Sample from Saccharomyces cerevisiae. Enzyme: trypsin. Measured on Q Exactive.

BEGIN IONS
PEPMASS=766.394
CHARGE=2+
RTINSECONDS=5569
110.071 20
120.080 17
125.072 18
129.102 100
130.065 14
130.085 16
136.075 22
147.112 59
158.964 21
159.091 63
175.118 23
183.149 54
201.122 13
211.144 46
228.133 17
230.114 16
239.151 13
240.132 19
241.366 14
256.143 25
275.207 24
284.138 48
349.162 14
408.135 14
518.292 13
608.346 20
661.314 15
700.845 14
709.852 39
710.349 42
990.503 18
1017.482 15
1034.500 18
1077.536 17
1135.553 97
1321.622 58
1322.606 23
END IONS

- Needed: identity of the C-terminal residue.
  The residue is lysine (K).

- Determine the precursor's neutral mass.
  1530.773 Da, i.e. (m/z − 1.00728) × 2.

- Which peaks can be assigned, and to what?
  y1 +K = 147.112; y2 +K = 275.207; y8 = 1034.500; y9 +T = 1135.553; y10 +W = 1321.622; y10++ = 661.314; y11++ +P = 709.852; b2 +LP = 211.144; y1-H2O = 129.102; y1-NH3 = 130.085; y8-NH3 = 1017.482; y11-H2O++ = 700.845; a2 = 183.149; PW-CO internal = 256.143; PW internal = 284.138; Imm-W = 159.091; y11++ isotope = 710.349

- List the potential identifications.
  LPWTEEEMIQKK (prob. 0.99)